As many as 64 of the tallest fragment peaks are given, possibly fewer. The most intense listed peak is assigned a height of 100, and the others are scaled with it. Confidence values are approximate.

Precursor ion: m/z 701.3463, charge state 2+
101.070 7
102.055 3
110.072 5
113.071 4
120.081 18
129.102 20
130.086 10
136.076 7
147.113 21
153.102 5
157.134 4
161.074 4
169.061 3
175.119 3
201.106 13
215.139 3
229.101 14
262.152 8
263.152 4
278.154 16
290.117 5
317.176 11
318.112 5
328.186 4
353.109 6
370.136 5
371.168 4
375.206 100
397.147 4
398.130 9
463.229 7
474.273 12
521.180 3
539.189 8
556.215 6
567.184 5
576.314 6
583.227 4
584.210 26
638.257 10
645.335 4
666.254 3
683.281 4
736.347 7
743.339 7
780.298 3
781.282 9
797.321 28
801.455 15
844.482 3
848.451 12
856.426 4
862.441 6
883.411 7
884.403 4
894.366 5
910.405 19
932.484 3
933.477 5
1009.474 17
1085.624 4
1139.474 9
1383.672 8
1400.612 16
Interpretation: QGDNWVDIVPMK (very likely, 90%)
Modifications: none
Molecular formula: C62H96N16O19S
Monoisotopic mass: 1400.6758 Da
Explained intensity: 56%
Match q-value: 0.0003
Observed mass: 1400.678 Da
Order not fixed by the main ion series: Q1-W5, V6-I8
Peaks accounted for:
147.113,y1
278.154,y2
375.206,y3
474.273,y4
801.455,y7
129.102,y1-H2O
130.086,y1-NH3
169.061,b2-NH3
397.147,b4-H2O
398.130,b4-NH3
583.227,b5-H2O
584.210,b5-NH3
683.281,b6-NH3
797.321,b7-H2O
910.405,b8-H2O
1009.474,b9-H2O
101.070,a1
201.106,internal PM-CO
229.101,internal PM
328.186,internal VDI

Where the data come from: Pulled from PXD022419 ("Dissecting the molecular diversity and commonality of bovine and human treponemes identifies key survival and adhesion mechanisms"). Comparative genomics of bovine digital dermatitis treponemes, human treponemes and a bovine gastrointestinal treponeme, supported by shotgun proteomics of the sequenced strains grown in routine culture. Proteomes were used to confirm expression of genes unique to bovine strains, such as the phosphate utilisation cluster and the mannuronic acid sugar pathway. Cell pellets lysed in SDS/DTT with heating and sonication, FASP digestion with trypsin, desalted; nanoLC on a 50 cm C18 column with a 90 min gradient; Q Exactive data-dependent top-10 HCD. Proteins were subjected to digestion with trypsin. MS used: Q Exactive.